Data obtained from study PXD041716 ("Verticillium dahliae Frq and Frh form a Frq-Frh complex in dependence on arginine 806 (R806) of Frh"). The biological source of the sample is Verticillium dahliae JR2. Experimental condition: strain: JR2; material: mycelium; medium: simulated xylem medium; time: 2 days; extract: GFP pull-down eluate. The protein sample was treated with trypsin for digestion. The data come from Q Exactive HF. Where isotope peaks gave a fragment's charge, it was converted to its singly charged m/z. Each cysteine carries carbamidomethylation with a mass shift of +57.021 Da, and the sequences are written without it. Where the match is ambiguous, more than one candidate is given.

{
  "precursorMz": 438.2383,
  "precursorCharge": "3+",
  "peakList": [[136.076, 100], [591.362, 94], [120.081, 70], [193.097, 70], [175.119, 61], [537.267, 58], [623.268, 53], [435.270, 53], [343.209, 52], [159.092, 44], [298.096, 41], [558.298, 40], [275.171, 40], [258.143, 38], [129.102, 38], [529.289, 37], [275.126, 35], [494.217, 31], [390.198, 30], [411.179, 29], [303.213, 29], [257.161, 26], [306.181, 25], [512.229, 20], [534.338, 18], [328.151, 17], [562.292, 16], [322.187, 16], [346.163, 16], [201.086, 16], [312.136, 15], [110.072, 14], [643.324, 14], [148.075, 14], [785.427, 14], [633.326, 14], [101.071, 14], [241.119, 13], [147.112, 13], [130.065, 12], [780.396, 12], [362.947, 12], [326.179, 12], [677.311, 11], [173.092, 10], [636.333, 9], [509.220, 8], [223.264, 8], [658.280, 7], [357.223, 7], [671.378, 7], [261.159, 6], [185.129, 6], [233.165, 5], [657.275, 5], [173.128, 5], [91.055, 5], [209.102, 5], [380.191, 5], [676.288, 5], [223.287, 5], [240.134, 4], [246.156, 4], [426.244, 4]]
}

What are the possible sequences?
HHAYNVGVLFR (probable, 90%)

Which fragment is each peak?
110.072 is imm. H | 120.081 is imm. F | 136.076 is imm. Y | 175.119 is y1 | 275.126 is b2 | 312.136 is b5++ | 322.187 is y2 | 328.151 is b3-H2O | 346.163 is b3 | 435.270 is y3 | 509.220 is b4 | 534.338 is y4 | 591.362 is y5 | 623.268 is b5